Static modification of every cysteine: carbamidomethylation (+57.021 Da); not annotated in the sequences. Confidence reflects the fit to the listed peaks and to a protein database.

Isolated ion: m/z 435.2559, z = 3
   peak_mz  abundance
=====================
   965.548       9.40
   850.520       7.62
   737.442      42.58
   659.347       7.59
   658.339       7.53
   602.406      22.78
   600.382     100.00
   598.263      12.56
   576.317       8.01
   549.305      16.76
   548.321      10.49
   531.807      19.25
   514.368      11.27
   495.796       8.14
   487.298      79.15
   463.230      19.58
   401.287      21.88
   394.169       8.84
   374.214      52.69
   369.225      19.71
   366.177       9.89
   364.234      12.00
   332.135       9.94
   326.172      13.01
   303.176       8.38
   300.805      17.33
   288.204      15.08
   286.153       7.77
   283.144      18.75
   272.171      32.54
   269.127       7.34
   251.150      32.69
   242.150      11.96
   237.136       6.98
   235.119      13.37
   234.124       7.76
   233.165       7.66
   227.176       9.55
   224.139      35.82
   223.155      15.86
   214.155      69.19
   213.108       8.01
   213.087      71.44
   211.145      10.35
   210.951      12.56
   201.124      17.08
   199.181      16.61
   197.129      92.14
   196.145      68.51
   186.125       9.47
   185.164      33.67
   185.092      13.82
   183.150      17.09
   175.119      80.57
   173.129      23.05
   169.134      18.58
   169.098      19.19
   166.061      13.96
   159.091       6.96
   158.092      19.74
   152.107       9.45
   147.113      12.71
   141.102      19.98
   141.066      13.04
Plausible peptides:
* QLPDIHLLAQR - 0.99
Modifications: none
Elemental formula: C58H98N18O16
Backbone bonds with an ion: 9 of 10
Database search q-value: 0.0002
Order taken from the database: Q1-L2
Peak labels:
mz,ion
158.092,y1-NH3
175.119,y1
214.155,a2
224.139,b2-H2O
242.150,b2
286.153,y2-NH3
303.176,y2
326.172,LPD internal
364.234,IHL internal
366.177,DIH internal
369.225,y6^2+
374.214,y3
463.230,PDIH internal
487.298,y4
531.807,y9^2+
549.305,b5-H2O
576.317,PDIHL internal
600.382,y5
737.442,y6
850.520,y7
965.548,y8

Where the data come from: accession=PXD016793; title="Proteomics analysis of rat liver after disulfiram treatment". Sample source (organism): Rattus norvegicus. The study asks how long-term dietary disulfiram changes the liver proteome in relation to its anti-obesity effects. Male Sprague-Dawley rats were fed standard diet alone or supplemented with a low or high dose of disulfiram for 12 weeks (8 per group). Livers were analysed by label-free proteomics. Recorded for this sample: strain: Sprague-Dawley; material: liver; treatment: none (standard diet alone); dose: 0 mg/kg body weight; medium: standard diet; time: 12 weeks. Digest: trypsin. The instrument was Q Exactive, and the fragmentation method was HCD.